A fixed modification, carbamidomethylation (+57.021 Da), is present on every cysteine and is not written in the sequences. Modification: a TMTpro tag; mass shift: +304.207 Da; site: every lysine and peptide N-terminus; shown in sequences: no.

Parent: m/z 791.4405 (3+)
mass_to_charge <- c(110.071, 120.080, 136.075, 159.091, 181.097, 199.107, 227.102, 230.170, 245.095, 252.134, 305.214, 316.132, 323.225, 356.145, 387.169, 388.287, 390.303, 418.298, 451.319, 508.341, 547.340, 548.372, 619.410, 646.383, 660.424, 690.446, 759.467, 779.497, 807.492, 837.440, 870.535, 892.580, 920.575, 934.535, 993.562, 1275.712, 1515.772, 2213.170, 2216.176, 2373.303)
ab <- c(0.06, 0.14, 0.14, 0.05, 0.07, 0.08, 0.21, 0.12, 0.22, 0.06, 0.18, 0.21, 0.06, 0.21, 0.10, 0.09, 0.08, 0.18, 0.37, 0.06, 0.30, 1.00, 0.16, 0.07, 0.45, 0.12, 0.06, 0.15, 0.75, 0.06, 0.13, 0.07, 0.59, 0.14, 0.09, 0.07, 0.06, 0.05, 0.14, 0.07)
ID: LELFLPEEYPM[+15.9949]AAPK (near certain, 99%)
PTMs: oxidation on M11; Chemical formula: C99[13C]14H176N18[15N]4O30S; Intensity explained: 84%; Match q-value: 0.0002; From protein: Ubiquitin-conjugating enzyme E2 N (Ube2n, P61089); Location: 54-68; Organism: Mus musculus
Fragment ions:
120.080  F immonium
136.075  Y immonium
199.107  int PE-CO
227.102  int PE
245.095  int PM[+15.9949]
305.214  cleaved tag
316.132  int PM[+15.9949]A
356.145  int PEE
387.169  int PM[+15.9949]AA
390.303  a1
418.298  b1
451.319  y1
547.340  b2
548.372  y2
619.410  y3
660.424  b3
690.446  y4
779.497  a4
807.492  b4
870.535  y6-CH4SO
892.580  a5
920.575  b5
934.535  y6
1275.712  b8

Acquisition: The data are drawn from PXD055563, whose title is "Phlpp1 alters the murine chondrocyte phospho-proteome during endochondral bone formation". The sample is from Mus musculus. The sample: material: chondrocytes; extract: total protein (unenriched); fraction: 10. The proteins underwent trypsin digestion. MS/MS acquired on Orbitrap Fusion Lumos.